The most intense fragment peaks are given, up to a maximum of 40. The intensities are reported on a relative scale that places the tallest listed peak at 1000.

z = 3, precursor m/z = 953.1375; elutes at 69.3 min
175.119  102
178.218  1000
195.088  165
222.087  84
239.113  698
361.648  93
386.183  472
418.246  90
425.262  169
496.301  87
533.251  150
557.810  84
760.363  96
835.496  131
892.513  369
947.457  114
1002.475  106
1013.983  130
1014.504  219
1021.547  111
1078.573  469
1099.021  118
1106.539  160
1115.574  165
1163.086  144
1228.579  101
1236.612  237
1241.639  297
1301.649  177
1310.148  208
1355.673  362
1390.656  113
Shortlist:
1. THFFLNAGNLC[Carbamidomethyl]NLNYGEGPK[GG]AHIR	0.99
Mods: carbamidomethylation on C11 and a diglycine remnant of ubiquitin on K20 | Formula: C126H189N39O36S | Monoisotopic mass: 2856.3878 Da | Error: +1.0 ppm | Explained intensity: 70% | Protein: Sorting and assembly machinery component 50 homolog (SAMM50, Q9Y512) | Protein positions: 393-416 | Organism: Homo sapiens | Observed mass: 2856.391 Da
Identified fragments:
175.119  102 (y1)
178.218  1000 (?)
195.088  165 (?)
222.087  84 (?)
239.113  698 (b2)
361.648  93 (?)
386.183  472 (b3)
418.246  90 (y6++)
425.262  169 (y3)
496.301  87 (y4)
533.251  150 (b4)
557.810  84 (?)
760.363  96 (?)
835.496  131 (y6)
892.513  369 (y7)
947.457  114 (p-NH3+++)
1002.475  106 (b9)
1013.983  130 (y17++)
1014.504  219 (?)
1021.547  111 (y8)
1078.573  469 (y9)
1099.021  118 (?)
1106.539  160 (y19++)
1115.574  165 (b10)
1163.086  144 (y20++)
1228.579  101 (?)
1236.612  237 (y21++)
1241.639  297 (y10)
1301.649  177 (y22-NH3++)
1310.148  208 (y22++)
1355.673  362 (y11)
1390.656  113 (?)

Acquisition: Sample origin: Homo sapiens. The sample: strain: HEK293T; material: cells; genotype: mysterin RING finger mutant (H4014N) overexpression; extract: K-ε-GG ubiquitin remnant peptide enrichment. Protease for the digest: trypsin. Acquisition details: instrument Orbitrap Fusion Lumos, fragmentation HCD.